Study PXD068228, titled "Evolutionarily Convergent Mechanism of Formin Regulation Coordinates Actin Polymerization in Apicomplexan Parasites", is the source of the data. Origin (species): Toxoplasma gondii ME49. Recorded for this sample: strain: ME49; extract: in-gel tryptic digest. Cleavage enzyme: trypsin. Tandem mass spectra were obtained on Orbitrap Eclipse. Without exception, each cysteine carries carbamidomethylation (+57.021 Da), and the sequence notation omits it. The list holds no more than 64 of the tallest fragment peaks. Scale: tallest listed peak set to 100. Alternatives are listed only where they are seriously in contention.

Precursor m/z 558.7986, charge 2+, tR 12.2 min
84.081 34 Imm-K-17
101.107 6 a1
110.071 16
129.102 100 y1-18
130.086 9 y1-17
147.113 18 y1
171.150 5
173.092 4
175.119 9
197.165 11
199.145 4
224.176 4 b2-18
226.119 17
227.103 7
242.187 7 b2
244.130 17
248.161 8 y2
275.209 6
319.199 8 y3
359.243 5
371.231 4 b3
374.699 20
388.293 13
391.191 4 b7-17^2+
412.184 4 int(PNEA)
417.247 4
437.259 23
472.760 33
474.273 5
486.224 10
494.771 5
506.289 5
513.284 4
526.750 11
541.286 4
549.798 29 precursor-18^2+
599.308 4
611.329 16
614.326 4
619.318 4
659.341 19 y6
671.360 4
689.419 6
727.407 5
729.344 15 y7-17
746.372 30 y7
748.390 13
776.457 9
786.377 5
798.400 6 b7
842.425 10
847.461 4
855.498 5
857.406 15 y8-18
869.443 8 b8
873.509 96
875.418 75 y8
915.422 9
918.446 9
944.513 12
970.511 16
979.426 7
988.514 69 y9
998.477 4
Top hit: KIESPNEATK (0.99)
Precursor error: +0.4 ppm
Intensity explained: 50%